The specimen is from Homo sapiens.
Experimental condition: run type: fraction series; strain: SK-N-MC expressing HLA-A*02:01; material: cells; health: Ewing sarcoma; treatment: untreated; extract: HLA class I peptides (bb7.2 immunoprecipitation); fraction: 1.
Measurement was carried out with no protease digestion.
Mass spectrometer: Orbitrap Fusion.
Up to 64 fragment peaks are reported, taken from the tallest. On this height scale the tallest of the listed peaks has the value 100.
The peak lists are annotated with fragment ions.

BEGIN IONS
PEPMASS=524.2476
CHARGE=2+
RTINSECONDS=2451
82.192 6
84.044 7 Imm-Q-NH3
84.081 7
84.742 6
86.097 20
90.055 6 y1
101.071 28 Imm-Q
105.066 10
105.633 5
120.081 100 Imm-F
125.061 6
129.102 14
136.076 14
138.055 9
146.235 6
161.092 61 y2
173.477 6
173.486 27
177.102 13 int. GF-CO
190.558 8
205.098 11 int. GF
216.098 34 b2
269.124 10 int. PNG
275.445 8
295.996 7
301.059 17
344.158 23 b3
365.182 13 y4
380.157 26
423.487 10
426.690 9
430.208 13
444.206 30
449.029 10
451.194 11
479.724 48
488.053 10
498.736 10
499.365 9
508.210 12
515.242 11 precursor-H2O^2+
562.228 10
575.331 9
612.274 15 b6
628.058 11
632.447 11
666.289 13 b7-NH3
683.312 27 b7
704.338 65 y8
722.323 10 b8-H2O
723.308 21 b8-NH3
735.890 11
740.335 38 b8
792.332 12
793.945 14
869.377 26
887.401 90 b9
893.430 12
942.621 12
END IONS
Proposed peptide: SQQPNGAGFAA, probability 99%
Theoretical neutral mass: 1046.4781 Da; Explained intensity: 54%; From protein: Arf-GAP domain and FG repeat-containing protein 1 (AGFG1, P52594); Stretches of unproven order: S1-Q2, P4-G6